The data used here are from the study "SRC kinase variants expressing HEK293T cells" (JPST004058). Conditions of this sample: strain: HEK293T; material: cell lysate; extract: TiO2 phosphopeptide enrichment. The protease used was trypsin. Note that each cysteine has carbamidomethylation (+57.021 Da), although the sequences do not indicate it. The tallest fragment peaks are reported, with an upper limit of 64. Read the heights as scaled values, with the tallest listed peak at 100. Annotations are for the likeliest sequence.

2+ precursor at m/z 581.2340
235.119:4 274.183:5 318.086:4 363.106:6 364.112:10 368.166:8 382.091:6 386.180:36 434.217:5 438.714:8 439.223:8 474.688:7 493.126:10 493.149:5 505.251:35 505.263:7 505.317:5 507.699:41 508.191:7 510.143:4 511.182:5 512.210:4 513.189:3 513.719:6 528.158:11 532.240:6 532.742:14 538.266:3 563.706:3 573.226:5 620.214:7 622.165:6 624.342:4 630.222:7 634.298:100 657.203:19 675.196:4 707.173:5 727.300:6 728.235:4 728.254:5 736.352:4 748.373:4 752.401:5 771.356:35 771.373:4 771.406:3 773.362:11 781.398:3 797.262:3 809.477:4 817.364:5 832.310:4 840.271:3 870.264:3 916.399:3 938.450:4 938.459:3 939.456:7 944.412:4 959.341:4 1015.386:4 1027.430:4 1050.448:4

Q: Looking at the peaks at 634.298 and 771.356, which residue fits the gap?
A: The match is histidine (H): gap 137.058, residue mass 137.059.

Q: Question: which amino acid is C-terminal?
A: That is arginine (R).

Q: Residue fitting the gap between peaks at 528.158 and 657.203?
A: The observed gap, 129.045, agrees with the residue mass of glutamate (E), 129.043.

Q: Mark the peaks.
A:
274.183  y(2) +VR
434.217  y(3) +C
505.251  y(4) +A
634.298  y(5) +E
771.356  y(6) +H
386.180  y(6)^2
507.699  y(7)^2 +Y[+79.9663]
528.158  b(3) +FY[+79.9663]H
657.203  b(4) +E
728.235  b(5) +A
510.143  b(3)-H2O
870.264  b(6)-H2O
363.106  a(2)
532.240  precursor-H3PO4^2

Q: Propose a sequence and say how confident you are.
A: FY[+79.9663]HEACVR
Estimated confidence: confident

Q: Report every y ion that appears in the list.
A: y2, y3, y4, y5, y6 and y7.

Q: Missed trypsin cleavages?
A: None present.